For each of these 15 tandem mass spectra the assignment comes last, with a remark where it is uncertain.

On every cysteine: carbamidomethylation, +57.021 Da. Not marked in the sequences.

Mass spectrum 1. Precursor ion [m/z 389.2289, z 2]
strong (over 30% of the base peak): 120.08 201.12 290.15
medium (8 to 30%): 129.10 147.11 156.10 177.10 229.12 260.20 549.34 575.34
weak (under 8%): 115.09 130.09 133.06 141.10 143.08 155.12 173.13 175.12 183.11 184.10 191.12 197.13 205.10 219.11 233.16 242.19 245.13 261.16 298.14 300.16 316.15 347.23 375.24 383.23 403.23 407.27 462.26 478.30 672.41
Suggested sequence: DIAAFIK, 70%; alternatively DLAAFLK, 10%
These differ only by I and L, which have the same mass.
Precursor neutral mass: 776.443 Da
Ions assigned (best match):
a2	201.12
imm. F	120.08
int. AAF	290.15
y5	549.34
y1	147.11
y2	260.20
y1-H2O	129.10
b2	229.12
y1-NH3	130.09
y3	407.27
int. FI-CO	233.16
y4	478.30
int. AF	219.11
y2-H2O	242.19
int. AA	143.08
int. IAAF	403.23
b3	300.16
int. FI	261.16
int. AF-CO	191.12
int. AA-CO	115.09

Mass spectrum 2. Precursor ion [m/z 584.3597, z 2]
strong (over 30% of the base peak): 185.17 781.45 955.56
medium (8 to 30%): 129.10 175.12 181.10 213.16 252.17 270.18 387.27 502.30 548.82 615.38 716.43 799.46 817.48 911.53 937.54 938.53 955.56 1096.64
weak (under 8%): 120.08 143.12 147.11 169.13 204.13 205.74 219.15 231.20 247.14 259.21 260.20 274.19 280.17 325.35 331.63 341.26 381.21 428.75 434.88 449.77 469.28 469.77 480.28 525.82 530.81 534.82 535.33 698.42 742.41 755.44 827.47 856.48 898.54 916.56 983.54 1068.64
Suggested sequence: no reliable match
Precursor neutral mass: 1166.705 Da

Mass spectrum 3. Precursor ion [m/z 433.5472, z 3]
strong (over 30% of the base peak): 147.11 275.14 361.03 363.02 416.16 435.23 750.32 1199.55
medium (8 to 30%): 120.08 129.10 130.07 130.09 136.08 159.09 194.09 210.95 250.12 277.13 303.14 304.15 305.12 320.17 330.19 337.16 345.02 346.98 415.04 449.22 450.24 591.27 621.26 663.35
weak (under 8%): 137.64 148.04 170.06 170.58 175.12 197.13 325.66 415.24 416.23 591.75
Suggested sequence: no confident match
Precursor neutral mass: 1297.620 Da

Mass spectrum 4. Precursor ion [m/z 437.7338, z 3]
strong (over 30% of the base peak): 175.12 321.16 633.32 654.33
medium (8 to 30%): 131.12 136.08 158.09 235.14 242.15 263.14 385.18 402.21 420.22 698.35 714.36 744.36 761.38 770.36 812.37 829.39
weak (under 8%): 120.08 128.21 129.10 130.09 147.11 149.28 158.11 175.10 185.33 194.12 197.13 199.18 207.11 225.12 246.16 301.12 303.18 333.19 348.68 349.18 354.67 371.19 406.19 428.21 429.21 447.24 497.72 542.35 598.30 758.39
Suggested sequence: unidentified
Precursor neutral mass: 1310.180 Da

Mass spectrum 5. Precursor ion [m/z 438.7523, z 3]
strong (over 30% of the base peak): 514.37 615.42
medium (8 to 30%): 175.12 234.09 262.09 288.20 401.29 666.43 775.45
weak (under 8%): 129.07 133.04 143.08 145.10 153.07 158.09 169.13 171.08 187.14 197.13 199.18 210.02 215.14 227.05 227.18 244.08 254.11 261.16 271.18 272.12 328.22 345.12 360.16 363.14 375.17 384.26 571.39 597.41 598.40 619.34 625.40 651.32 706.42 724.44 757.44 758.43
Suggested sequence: no confident match
Precursor neutral mass: 1313.235 Da

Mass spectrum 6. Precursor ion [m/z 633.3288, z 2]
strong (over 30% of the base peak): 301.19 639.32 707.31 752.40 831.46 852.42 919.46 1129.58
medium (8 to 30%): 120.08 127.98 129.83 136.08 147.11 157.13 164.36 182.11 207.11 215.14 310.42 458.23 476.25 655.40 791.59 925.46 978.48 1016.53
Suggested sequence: unidentified
Precursor neutral mass: 1264.643 Da

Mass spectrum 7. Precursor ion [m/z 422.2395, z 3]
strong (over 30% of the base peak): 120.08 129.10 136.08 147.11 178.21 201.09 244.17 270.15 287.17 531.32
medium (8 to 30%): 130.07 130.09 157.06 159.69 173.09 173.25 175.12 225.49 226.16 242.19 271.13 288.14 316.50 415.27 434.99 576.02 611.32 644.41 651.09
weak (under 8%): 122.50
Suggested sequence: no reliable match
Precursor neutral mass: 1263.697 Da

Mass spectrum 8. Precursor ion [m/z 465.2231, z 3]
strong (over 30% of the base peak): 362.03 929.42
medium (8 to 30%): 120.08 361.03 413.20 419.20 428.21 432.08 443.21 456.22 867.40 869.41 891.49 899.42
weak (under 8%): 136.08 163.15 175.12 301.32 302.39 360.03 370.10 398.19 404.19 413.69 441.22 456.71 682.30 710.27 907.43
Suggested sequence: unknown
Precursor neutral mass: 1392.647 Da

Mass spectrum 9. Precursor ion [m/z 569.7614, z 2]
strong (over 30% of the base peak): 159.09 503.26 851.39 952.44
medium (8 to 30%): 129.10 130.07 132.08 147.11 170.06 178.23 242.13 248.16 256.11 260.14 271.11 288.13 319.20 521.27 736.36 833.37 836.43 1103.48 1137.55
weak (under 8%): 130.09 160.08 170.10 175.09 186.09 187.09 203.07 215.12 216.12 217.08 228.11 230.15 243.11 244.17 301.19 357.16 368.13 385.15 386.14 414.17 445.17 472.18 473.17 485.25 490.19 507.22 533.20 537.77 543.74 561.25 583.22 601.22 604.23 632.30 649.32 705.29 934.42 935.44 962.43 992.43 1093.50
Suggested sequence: none found
Precursor neutral mass: 1137.508 Da

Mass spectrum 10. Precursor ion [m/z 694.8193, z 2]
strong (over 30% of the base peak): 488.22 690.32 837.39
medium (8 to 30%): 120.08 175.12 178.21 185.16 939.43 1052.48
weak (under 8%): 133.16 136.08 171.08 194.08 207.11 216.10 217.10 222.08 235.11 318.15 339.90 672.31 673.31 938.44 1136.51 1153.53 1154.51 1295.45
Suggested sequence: no peptide assigned
Precursor neutral mass: 1387.624 Da

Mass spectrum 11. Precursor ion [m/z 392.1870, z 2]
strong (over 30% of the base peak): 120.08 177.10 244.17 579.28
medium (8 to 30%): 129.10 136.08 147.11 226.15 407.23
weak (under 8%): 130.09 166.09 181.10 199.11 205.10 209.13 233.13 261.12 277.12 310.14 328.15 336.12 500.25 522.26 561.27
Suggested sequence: GFGDYPK, 85%
Theoretical neutral mass: 782.3599 Da
Share of listed intensity explained: 97%
Backbone bonds with an ion: 5 of 6
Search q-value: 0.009
Precursor neutral mass: 782.359 Da
Ions assigned:
imm. F	120.08
a2	177.10
y2	244.17
y5	579.28
imm. Y	136.08
y3	407.23
y1-H2O	129.10
y2-H2O	226.15
y1	147.11
b2	205.10
y1-NH3	130.09
int. GDY	336.12
int. YP	261.12
y4	522.26
y5-H2O	561.27
int. YP-CO	233.13

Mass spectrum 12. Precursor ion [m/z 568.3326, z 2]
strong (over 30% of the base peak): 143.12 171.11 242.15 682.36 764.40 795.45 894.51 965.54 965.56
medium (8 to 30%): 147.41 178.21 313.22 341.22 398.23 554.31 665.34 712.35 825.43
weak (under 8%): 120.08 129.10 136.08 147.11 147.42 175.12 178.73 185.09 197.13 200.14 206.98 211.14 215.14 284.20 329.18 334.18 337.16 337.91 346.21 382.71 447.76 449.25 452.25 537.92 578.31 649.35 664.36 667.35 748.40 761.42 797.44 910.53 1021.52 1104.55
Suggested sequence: unassigned
Precursor neutral mass: 1134.651 Da

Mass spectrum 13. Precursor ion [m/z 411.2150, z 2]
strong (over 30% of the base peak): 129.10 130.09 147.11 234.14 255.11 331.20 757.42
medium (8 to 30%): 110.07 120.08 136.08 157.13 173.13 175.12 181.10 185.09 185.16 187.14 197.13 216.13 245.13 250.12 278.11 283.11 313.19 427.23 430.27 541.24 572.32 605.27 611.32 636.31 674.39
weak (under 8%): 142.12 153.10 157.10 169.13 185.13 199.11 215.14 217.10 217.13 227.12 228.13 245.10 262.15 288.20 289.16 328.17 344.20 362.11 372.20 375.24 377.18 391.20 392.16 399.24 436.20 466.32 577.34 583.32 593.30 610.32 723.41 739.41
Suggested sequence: M[+15.9949]PFVPSK, 95%
Theoretical neutral mass: 820.4153 Da
Share of listed intensity explained: 49%
Backbone bonds with an ion: 6 of 6
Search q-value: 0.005
Precursor neutral mass: 820.415 Da
Ions assigned:
y3	331.20
y1-H2O	129.10
y1	147.11
y1-NH3	130.09
y2	234.14
b4-CH4SO	427.23
imm. F	120.08
y6	674.39
b6-CH4SO	611.32
y3-H2O	313.19
b2-CH4SO	181.10
y4	430.27
y2-H2O	216.13
y5	577.34
b2	245.10
b3-CH4SO	328.17
int. PFV	344.20
b3	392.16
a2	217.10

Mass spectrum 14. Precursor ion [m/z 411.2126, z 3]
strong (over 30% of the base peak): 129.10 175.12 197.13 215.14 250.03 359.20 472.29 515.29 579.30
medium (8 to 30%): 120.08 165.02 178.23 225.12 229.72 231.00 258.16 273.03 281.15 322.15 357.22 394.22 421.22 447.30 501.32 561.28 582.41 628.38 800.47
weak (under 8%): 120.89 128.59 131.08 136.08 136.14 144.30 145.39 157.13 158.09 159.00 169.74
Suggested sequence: unassigned
Precursor neutral mass: 1230.616 Da

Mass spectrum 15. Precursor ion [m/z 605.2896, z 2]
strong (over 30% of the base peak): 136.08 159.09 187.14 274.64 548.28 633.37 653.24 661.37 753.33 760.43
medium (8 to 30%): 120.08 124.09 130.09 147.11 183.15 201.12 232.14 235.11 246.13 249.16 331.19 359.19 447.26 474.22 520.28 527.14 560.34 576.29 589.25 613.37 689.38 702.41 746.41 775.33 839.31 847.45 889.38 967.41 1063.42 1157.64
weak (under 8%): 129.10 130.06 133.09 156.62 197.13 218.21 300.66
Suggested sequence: unassigned
Precursor neutral mass: 1208.565 Da

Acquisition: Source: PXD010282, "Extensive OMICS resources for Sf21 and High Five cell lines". Species listed for the study: Spodoptera frugiperda and Trichoplusia ni. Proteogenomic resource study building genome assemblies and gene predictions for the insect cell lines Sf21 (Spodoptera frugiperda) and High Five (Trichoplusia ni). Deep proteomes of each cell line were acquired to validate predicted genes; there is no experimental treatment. Digestion was done with trypsin. The software merged each recognised isotope cluster into one peak at charge 1.